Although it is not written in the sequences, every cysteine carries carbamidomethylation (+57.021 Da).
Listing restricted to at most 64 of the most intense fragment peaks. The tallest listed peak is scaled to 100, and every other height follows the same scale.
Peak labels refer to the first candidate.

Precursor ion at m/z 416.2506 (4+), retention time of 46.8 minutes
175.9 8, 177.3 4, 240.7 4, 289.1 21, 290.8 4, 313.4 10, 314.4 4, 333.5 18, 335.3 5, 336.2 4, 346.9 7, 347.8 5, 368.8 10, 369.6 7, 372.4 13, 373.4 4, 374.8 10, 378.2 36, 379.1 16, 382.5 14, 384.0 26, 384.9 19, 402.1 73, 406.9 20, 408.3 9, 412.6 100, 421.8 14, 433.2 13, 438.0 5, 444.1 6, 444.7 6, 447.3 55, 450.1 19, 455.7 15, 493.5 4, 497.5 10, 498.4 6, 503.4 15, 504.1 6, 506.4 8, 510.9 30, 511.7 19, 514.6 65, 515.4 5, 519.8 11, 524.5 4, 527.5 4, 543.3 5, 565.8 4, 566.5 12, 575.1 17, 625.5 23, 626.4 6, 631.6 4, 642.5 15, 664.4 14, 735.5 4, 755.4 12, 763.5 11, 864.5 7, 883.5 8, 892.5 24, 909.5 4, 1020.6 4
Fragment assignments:
382.5 b6^2
510.9 b8^2
514.6 y4
515.4 y4 M+1
575.1 b9^2
625.5 y5-NH3
626.4 y5-NH3 M+1
631.6 b10^2
642.5 y5
664.4 b5
763.5 b6
892.5 b7
1020.6 b8
Candidate sequences:
- HQRLEVEKQLLIR [95%]
PTMs: none
Chemical formula: C73H128N24O20
Share of listed intensity explained: 25%
Protein's organism: Pogona vitticeps
Measured neutral mass: 1660.973 Da

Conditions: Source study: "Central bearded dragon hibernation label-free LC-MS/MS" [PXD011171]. The sample was prepared from Pogona vitticeps. Peptides were generated by digestion with trypsin. Run on Orbitrap Fusion Lumos. Fragment m/z values are accurate only to about 0.5.